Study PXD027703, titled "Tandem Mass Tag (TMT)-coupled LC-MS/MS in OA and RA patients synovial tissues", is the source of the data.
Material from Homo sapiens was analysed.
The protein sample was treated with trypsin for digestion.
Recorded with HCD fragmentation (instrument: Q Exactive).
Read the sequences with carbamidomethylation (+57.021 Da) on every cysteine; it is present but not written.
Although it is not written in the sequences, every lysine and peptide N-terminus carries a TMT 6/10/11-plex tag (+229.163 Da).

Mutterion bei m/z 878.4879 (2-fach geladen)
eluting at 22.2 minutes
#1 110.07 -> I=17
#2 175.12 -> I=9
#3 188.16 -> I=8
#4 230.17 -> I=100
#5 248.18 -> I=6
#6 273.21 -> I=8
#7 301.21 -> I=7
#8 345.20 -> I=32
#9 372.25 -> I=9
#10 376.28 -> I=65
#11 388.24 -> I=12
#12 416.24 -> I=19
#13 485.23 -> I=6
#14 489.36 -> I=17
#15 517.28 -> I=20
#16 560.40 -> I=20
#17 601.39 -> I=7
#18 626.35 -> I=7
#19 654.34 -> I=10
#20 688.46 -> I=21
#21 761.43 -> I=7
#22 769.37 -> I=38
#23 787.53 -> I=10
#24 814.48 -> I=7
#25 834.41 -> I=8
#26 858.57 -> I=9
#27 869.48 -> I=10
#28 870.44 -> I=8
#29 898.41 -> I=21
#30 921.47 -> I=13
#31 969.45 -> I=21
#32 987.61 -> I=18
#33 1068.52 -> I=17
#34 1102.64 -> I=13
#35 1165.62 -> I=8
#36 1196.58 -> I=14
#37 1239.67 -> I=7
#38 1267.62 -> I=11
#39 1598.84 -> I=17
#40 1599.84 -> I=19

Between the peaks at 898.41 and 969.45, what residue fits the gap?
They sit 71.04 apart, and that matches alanine (A) (residue mass 71.04).

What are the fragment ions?
376.28 -> y1 +K; 489.36 -> y2 +L; 560.40 -> y3 +A; 688.46 -> y4 +Q; 787.53 -> y5 +V; 858.57 -> y6 +A; 987.61 -> y7 +E; 1102.64 -> y8 +D; 1239.67 -> y9 +H; 345.20 -> b1 +D; 416.24 -> b2 +A; 517.28 -> b3 +T; 654.34 -> b4 +H; 769.37 -> b5 +D; 898.41 -> b6 +E; 969.45 -> b7 +A; 485.23 -> b7 2+; 1068.52 -> b8 +V; 1196.58 -> b9 +Q; 1267.62 -> b10 +A; 388.24 -> a2; 626.35 -> a4; 869.48 -> precursor-H2O 2+; 110.07 -> immonium H; 230.17 -> tag ion

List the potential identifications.
  DATHDEAVQALK (confident)

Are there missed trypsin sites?
The peptide contains none.